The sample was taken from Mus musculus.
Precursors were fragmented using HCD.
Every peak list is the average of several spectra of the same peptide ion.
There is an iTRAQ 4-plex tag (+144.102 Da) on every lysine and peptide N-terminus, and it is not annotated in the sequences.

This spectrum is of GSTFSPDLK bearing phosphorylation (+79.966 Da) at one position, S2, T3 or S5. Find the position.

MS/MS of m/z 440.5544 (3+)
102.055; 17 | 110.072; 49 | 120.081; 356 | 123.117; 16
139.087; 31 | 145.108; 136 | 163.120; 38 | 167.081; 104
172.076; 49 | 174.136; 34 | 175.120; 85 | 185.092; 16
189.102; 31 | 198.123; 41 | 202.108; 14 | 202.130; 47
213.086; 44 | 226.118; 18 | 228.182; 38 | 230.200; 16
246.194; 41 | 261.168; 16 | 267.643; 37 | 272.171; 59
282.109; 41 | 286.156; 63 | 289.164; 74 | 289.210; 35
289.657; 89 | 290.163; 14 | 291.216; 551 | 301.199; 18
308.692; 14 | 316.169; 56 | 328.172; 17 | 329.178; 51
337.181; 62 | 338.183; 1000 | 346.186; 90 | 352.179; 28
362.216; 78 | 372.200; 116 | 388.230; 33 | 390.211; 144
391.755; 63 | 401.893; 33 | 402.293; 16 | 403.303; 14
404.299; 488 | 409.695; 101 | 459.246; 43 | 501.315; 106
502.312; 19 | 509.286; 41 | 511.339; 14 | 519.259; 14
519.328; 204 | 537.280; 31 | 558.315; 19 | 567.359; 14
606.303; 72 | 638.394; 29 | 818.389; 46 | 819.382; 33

Result: site S5, GSTFS(+79.97)PDLK. b3 at 390.211 and b4 at 537.280: consistent with S5, not with T3. A fit to b2 at 289.164, b3 at 390.211 and b4 at 537.280 is obtained with S5 and not with S2.

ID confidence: firm
Fragment annotation:
120.08,immonium F
145.11,tag ion
174.14,a1
185.09,internal PD-CO
202.13,b1
213.09,internal PD
261.17,a2
289.16,b2
290.16,b2 13C
291.22,y1
308.69,y4++
362.22,a3
372.20,b3-H2O
390.21,b3
404.30,y2
501.32,y3-H2O
502.31,y3-H2O 13C
509.29,a4
519.33,y3
537.28,b4
606.30,b5-H3PO4
818.39,b7-H3PO4
819.38,b7-H3PO4 13C